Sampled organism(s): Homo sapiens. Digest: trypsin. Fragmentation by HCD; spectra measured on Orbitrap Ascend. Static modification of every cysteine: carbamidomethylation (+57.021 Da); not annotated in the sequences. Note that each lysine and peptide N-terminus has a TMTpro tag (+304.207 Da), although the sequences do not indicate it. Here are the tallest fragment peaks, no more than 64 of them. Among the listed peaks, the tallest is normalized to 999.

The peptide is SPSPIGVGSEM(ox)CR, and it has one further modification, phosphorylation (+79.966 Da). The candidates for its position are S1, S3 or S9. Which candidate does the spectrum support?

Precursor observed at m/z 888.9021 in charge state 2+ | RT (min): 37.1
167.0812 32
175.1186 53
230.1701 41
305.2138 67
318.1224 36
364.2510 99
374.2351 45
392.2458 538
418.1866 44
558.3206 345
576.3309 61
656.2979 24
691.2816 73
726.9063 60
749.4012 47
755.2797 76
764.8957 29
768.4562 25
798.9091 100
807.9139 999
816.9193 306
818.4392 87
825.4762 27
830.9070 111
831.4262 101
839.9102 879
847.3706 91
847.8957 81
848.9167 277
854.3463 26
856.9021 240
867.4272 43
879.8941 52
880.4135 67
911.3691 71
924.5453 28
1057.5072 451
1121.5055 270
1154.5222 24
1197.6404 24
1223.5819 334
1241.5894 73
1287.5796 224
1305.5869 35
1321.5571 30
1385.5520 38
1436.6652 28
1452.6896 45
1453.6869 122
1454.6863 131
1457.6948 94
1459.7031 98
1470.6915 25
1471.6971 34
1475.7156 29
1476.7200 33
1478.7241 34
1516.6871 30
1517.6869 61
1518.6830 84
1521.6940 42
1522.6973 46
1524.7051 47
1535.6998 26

Site assignment: S3 (SPS(ph)PIGVGSEM(ox)CR). It is S3, and not S1, that fits b1+ at 392.2458 and y12+ at 1385.5520. The evidence from y6+ at 755.2797, y8+ at 911.3691 and y10+ at 1121.5055 fits S3 and not S9.

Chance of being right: 99%
Fragment annotation: 175.12 [y1+] | 755.28 [y6+] | 854.35 [y7+] | 911.37 [y8+] | 1121.51 [y10+] | 1385.55 [y12+] | 392.25 [b1+] | 656.30 [b3+] | 318.12 [y2-NH3+] | 418.19 [y3-CH4SO+] | 691.28 [y6-CH4SO+] | 847.37 [y8-CH4SO+] | 1057.51 [y10-CH4SO+] | 1287.58 [y12-H3PO4+] | 1321.56 [y12-CH4SO+] | 558.32 [b3-H3PO4+] | 768.46 [b5-H3PO4+] | 825.48 [b6-H3PO4+] | 924.55 [b7-H3PO4+] | 1197.64 [b10-H3PO4+] | 364.25 [a1+] | 839.91 [precursor-H3PO4++] | 856.90 [precursor-CH4SO++] | 879.89 [precursor-H2O++] | 305.21 [whole tag]